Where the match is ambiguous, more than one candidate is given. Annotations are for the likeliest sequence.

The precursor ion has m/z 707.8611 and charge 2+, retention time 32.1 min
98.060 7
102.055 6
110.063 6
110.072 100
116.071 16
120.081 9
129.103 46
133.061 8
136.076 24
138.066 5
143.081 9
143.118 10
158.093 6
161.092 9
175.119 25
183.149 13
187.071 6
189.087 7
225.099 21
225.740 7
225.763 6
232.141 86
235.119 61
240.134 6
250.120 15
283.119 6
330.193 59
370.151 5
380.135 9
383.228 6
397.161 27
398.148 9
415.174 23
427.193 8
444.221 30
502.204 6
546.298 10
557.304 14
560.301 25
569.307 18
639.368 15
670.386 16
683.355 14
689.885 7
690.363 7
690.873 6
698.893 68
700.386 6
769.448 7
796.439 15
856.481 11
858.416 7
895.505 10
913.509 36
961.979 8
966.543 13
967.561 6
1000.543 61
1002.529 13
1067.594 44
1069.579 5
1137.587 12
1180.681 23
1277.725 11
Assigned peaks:
175.119: y1 +R
232.141: y2 +G
444.221: y4 +PD
557.304: y5 +L
670.386: y6 +L
769.448: y7 +V
856.481: y8 +S
913.509: y9 +G
1000.543: y10 +S
1137.587: y11 +H
569.307: y11++
415.174: b3 +NYH
502.204: b4 +S
858.416: b8
158.093: y1-NH3
427.193: y4-NH3
895.505: y9-H2O
560.301: y11-H2O++
397.161: b3-H2O
398.148: b3-NH3
250.120: a2
225.099: internal-HS
110.072: immonium H
136.076: immonium Y
Candidate: NYHSGSVLLPDGR
Est. probability: 99%
Mods: none; Calculated monoisotopic mass: 1413.7001 Da; Matched intensity: 50%; Residues the ladder does not order: N1-Y2, P10-D11

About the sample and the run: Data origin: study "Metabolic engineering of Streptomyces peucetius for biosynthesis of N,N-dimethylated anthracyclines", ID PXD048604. The material is from Streptomyces peucetius subsp. caesius. The enzyme used for digestion was trypsin. Acquisition: HCD on Q Exactive HF.